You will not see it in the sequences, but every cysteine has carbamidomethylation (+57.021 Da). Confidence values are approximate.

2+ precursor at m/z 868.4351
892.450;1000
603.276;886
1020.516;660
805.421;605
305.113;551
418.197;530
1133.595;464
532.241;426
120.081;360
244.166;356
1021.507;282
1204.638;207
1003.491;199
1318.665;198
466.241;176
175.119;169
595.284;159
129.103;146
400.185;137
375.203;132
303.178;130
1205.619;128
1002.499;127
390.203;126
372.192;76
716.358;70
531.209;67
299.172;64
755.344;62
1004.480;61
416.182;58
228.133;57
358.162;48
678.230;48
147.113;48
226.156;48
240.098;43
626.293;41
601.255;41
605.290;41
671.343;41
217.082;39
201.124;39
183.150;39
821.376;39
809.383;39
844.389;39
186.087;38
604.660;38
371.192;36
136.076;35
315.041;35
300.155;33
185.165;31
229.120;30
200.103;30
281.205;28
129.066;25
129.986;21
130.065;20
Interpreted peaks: 175.119: y1 +R, 303.178: y2 +Q, 466.241: y3 +Y, 595.284: y4 +E, 805.421: y6 +PI, 892.450: y7 +S, 1020.516: y8 +Q, 1133.595: y9 +L, 1204.638: y10 +A, 1318.665: y11 +N, 305.113: b2 +[+42.0106]-DF, 418.197: b3 +L, 532.241: b4 +N, 603.276: b5 +A, 716.358: b6 +L, 1002.499: y8-H2O, 1003.491: y8-NH3, 400.185: b3-H2O, 390.203: a3, 186.087: int. NA, 228.133: int. LN, 299.172: int. LNA, 375.203: int. FLN, 120.081: F immonium, 136.076: Y immonium
Best match: [+42.0106]-DFLNALQSPIEYQR [high]
Modified residues: acetylation on the N-terminus | Formula: C78H118N20O25 | Calculated monoisotopic mass: 1734.8577 Da | Explained intensity: 77% | Residues whose order the peaks leave open: D1-F2, P9-I10

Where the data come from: The sample was taken from Homo sapiens. Cleavage enzyme: trypsin. Which fragmentation method? HCD.